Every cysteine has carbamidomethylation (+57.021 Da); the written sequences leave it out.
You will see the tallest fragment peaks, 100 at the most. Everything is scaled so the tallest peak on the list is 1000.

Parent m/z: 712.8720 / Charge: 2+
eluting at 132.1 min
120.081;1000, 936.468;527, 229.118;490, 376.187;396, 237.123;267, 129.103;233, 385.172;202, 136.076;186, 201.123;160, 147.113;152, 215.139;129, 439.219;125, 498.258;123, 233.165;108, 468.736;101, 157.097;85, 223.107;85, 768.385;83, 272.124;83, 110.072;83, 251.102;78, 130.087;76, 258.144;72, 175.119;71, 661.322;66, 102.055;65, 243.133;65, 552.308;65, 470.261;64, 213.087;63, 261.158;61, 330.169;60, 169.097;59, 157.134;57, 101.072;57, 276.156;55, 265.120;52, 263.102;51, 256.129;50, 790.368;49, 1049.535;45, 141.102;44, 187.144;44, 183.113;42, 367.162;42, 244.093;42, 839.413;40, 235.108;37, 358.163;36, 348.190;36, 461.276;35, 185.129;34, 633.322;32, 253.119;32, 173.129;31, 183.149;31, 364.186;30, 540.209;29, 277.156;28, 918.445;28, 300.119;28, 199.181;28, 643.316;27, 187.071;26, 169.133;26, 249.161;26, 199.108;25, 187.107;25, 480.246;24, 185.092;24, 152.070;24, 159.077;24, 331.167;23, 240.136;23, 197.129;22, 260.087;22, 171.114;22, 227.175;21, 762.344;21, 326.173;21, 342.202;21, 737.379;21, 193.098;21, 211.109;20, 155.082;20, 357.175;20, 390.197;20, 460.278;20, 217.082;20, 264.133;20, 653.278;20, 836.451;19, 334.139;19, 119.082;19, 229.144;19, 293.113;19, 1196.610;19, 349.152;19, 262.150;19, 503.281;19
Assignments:
* 147.113 = y1
* 276.156 = y2
* 439.219 = y3
* 552.308 = y4
* 768.385 = y6
* 839.413 = y7
* 936.468 = y8
* 468.736 = y8 2+
* 1049.535 = y9
* 1196.610 = y10
* 229.118 = b2
* 376.187 = b3
* 129.103 = y1-H2O
* 130.087 = y1-NH3
* 258.144 = y2-H2O
* 918.445 = y8-H2O
* 211.109 = b2-H2O
* 201.123 = a2
* 348.190 = a3
* 141.102 = internal PA-CO
* 159.077 = internal AS
* 169.097 = internal PA
* 215.139 = internal EI-CO
* 217.082 = internal SE
* 233.165 = internal FL-CO
* 235.108 = internal DF-CO
* 243.133 = internal EI
* 249.161 = internal IY-CO
* 256.129 = internal PAS
* 261.158 = internal FL
* 263.102 = internal DF
* 265.120 = internal YE-CO
* 277.156 = internal IY
* 293.113 = internal YE
* 330.169 = internal SEI
* 385.172 = internal PASE
* 498.258 = internal PASEI
* 661.322 = internal PASEIY
* 102.055 = immonium E
* 120.081 = immonium F
* 136.076 = immonium Y
Putative peptide: IDFLPASEIYEK - 99%
Modified residues: none; Calculated monoisotopic mass: 1423.7235 Da; Precursor error: +4.2 ppm; Intensity explained: 70%; Bond coverage: 9 of 11; From protein: WD_REPEATS_REGION domain-containing protein (sec-31, G5EFY6); Organism: Caenorhabditis elegans; Neutral mass: 1423.729 Da

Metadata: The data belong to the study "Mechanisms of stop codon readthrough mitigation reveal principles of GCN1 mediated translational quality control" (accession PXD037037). Species in the dataset: Caenorhabditis elegans and Homo sapiens. The proteins underwent trypsin digestion. Spectra from Q Exactive HF, fragmentation method HCD.